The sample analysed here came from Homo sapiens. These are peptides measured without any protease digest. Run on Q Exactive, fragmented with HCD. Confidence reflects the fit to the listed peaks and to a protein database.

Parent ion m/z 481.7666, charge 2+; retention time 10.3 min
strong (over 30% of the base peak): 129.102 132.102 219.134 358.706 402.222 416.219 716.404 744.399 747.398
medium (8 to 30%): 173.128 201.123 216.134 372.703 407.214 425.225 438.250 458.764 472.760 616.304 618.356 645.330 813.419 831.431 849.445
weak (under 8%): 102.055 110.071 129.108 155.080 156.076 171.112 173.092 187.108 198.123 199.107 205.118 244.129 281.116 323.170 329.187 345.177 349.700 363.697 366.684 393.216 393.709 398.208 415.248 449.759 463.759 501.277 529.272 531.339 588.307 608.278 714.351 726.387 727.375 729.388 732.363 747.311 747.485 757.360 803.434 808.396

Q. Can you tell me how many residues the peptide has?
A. It contains 9 residues.

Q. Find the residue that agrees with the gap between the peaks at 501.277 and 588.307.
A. The two peaks differ by 87.030; this matches serine (S), residue mass 87.032.

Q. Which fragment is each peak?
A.
132.102	y1 +L
219.134	y2 +S
618.356	y6
747.398	y7 +E
438.250	y8 2+ +K
216.134	b2 +SK
345.177	b3 +E
501.277	b4 +R
588.307	b5 +S
645.330	b6 +G
323.170	b6 2+
744.399	b7 +V
372.703	b7 2+
831.431	b8 +S
416.219	b8 2+
201.123	y2-H2O
729.388	y7-H2O
198.123	b2-H2O
199.107	b2-NH3
726.387	b7-H2O
727.375	b7-NH3
363.697	b7-H2O 2+
813.419	b8-H2O
407.214	b8-H2O 2+
716.404	a7
803.434	a8
472.760	parent-H2O 2+
187.108	internal VS
244.129	internal SGV
102.055	imm. E

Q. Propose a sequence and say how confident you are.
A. SKERSGVSL
Probability correct: 99%

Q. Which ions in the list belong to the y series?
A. y1, y2, y6, y7 and y8.

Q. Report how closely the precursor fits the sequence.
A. Error in ppm: -0.6 (calculated m/z 481.7669).